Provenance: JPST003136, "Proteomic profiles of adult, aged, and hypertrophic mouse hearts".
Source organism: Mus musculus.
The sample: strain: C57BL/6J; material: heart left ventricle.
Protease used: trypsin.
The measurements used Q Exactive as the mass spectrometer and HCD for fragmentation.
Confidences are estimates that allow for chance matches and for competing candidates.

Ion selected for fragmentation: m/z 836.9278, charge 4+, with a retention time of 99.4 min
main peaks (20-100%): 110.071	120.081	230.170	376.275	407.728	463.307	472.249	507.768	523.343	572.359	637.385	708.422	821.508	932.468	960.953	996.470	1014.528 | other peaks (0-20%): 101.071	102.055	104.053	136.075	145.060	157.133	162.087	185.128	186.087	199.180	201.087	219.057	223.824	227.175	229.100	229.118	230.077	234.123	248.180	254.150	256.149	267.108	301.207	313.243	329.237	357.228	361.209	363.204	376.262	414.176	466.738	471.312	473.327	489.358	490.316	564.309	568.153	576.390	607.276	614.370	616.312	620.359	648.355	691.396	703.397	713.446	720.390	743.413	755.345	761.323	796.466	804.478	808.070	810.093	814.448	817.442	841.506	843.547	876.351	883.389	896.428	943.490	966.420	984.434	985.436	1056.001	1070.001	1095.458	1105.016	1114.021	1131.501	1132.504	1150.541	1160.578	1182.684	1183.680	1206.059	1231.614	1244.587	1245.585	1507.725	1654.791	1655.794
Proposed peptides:
- [TMT6plex]-AGLTMNDIDAFEFHEAFSGQILANFK[TMT6plex], 99%
Mods: a TMT 6/10/11-plex tag on the N-terminus and a TMT 6/10/11-plex tag on K26
Formula: C147[13C]8H232N34[15N]2O44S
Mass error: -3.9 ppm
Intensity explained: 61%
Protein: Trifunctional enzyme subunit beta, mitochondrial (Hadhb, Q99JY0)
Organism: Mus musculus
Neutral mass: 3343.682 Da
Order not shown by the fragments: G2-L3, I8-D9, F11-E12, S18-Q20
Assignments: imm. Q 101.071; imm. E 102.055; imm. M 104.053; imm. H 110.071; imm. F 120.081; int(SG) 145.060; int(LA-CO) 157.133; int(LA) 185.128; int(GQ) 186.087; int(IL-CO) 199.180; int(EA) 201.087; int(IL) 227.175; int(DI) 229.118; int(ND) 230.077; intact tag 230.170; int(HE) 267.108; b1 301.207; y1 376.275; int(EFH) 414.176; b3 471.312; y2 523.343; y13 3+ 564.309; b4 572.359; y3-NH3 620.359; y3 637.385; y4-NH3 691.396; b5 703.397; y4 708.422; y5-NH3 804.478; b6 817.442; y5 821.508; b14 2+ 896.428; b7 932.468; b15 2+ 960.953; b16 2+ 996.470; b17 2+ 1070.001; b18-NH3 2+ 1105.016; b9 1160.578; b20 2+ 1206.059; b10 1231.614; b12 1507.725; b13 1654.791; b13 iso1 1655.794